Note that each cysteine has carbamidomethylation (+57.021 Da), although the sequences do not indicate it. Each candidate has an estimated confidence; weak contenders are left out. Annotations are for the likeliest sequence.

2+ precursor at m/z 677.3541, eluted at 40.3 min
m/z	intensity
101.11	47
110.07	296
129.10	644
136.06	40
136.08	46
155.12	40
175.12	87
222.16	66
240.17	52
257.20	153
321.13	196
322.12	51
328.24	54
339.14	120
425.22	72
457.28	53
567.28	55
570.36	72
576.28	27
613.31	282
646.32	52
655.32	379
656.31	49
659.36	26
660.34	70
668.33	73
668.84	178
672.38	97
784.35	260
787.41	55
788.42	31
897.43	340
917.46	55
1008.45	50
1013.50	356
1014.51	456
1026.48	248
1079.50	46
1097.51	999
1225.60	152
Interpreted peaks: 101.11 a1; 136.08 immonium Y; 175.12 y1; 240.17 b2-NH3; 257.20 b2; 328.24 b3; 425.22 y3; 457.28 b4; 570.36 b5; 613.31 y10 2+; 668.84 prec-NH3 2+; 784.35 y6; 897.43 y7; 1008.45 y8-H2O; 1026.48 y8; 1079.50 y9-H2O; 1097.51 y9; 1225.60 y10
Best match: KKAEIETEYSR (99%)
Molecular formula: C58H96N16O21
Precursor error: +0.0 ppm
Share of listed intensity explained: 50%
Source protein: SLIT-ROBO Rho GTPase-activating protein 1 (SRGAP1, Q7Z6B7)
Position in protein: 55-65
Observed mass: 1352.694 Da

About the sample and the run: Source species: Homo sapiens. The sample: material: cell line; strain: PEO1. The protease here was trypsin. Precursor fragmentation: HCD.